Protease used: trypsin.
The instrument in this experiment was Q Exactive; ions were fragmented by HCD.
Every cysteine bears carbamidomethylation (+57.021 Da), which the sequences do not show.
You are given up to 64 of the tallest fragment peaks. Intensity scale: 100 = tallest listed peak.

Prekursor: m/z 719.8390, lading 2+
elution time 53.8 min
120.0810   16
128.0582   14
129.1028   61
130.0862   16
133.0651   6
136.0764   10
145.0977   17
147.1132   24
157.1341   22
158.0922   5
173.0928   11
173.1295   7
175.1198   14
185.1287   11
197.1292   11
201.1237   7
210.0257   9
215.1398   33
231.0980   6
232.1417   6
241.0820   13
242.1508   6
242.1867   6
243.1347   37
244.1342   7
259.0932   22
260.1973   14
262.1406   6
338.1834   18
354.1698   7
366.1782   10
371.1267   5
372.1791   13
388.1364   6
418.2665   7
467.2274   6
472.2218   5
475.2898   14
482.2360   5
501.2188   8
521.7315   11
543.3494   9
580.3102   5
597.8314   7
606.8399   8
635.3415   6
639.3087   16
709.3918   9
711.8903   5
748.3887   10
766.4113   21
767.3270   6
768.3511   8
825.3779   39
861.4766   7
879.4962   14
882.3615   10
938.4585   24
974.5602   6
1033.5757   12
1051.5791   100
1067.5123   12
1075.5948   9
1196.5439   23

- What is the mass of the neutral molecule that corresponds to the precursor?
  1437.663 Da, found by subtracting 1.00728 from the m/z and multiplying the difference by 2.

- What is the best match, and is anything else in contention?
  IEEELGETAEYR
Match confidence: 99%
Alternative assignments: n/a

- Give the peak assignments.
  imm(Y) (136.08), y1-NH3 (158.09), y1 (175.12), a2 (215.14), b2 (243.13), y2 (338.18), b3-H2O (354.17), b3 (372.18), internal EEE (388.14), y3 (467.23), b4 (501.22), y5 (639.31), y6 (768.35), y7 (825.38), y8 (938.46), y9 (1067.51), y10 (1196.54)

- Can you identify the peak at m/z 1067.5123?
  That's y9 at m/z 1067.5123, in other words the last 9 residues (ELGETAEYR), charge 1+.

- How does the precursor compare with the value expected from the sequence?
  That is an error of +0.8 ppm, since the calculated m/z is 719.8385.